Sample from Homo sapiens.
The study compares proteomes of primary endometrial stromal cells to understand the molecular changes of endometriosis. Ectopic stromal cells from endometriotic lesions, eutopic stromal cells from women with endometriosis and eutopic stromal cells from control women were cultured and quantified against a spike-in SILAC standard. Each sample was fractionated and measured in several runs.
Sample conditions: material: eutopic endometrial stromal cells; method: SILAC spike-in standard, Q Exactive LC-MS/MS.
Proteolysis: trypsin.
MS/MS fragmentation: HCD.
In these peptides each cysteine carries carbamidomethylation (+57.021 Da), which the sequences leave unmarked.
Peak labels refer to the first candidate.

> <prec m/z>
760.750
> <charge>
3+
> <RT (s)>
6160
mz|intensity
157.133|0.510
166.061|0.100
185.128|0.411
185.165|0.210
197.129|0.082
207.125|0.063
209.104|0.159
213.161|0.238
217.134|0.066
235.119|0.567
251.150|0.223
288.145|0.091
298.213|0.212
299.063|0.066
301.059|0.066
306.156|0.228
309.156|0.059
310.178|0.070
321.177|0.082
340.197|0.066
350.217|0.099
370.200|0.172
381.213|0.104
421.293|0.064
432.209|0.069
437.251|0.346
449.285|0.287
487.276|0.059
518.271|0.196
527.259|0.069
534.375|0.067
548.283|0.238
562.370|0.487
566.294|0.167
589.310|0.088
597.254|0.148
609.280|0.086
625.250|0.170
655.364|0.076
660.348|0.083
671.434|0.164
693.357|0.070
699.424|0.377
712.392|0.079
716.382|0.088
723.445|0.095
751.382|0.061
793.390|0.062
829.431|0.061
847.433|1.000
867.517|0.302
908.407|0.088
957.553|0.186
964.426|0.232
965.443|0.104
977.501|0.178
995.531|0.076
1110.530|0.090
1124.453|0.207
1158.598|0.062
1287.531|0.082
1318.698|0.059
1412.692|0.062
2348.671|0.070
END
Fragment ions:
y8: 847.43
b5: 562.37
b6: 699.42
int PPNK: 437.25
b8: 867.52
b4: 449.29
b2: 213.16
int HPA: 306.16
a2: 185.17
int PPNKE: 566.29
a6: 671.43
b6^2+: 350.22
y3: 321.18
y6: 693.36
y4-NH3: 432.21
int PGPFQ: 527.26
a5: 534.38
int PNK: 340.20
a4: 421.29
y13: 1412.69
y8-H2O: 829.43
int PPN: 309.16
int VHLH: 487.28
Ranking:
* IVVHLHPAPPNKEPGPFQSSK picked at isotope +1 (90%)
Elemental formula: C105H163N29O28 | Calculated monoisotopic mass: 2278.2222 Da | Intensity explained: 44% | Cleavages seen: 8 of 20 | Source protein: Vacuolar protein-sorting-associated protein 36 (VPS36, Q86VN1) | Location: 82-102 | Precursor neutral mass: 2279.228 Da (M+1 peak) | Order taken from the database: I1-V2, V3-H4, P7-A8, P9-E13, P14-G15, P16-Q18, S19-K21
Likely also present: AIIAPHAGYTYCGSCAAHAYK (3+, m/z 761.35): b2 185.13, b3 298.21, y2 310.18, y3 381.21, y4 518.27, y5 589.31, y6 660.35, y9 964.43, b10 995.53, y10 1124.45, b11 1158.60